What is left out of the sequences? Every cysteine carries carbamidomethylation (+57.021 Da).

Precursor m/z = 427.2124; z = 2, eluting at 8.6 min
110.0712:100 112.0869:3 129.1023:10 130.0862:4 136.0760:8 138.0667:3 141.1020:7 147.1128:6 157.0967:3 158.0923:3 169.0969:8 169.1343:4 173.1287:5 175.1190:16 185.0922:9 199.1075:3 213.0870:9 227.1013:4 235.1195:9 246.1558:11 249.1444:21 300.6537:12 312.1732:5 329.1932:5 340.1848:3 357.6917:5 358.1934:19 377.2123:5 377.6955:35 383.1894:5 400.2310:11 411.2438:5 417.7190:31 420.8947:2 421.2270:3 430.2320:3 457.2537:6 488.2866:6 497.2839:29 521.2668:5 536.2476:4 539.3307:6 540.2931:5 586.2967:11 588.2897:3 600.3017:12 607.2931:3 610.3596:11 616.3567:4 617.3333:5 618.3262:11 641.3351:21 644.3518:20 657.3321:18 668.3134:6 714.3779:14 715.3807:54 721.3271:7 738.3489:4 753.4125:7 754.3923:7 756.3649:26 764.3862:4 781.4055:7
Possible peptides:
1) PDTEVHR: 0.99
Formula: C35H56N12O13 | Calculated mass: 852.4090 Da | Precursor mass error: +1.5 ppm | Bond coverage: 6 of 6 | Precursor neutral mass: 852.410 Da | Specificity: one end was not made by the enzyme | Order taken from the database: none
Assigned peaks: imm H = 110.0712 | imm R-NH3 = 112.0869 | y1-NH3 = 158.0923 | y1 = 175.1190 | a2 = 185.0922 | b2 = 213.0870 | y2 = 312.1732 | y3 = 411.2438 | y4 = 540.2931 | y5 = 641.3351 | y6-H2O = 738.3489 | y6 = 756.3649

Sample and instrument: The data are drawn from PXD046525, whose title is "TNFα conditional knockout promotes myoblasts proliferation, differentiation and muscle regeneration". The sample analysed here came from Mus musculus. Conditions of this sample: material: primary myoblasts; genotype: floxed control (Tnf flox); time: 2 days differentiation; extract: cytoplasmic protein fraction. Cleavage enzyme: trypsin. The instrument was Orbitrap Exploris 480, and the fragmentation method was HCD.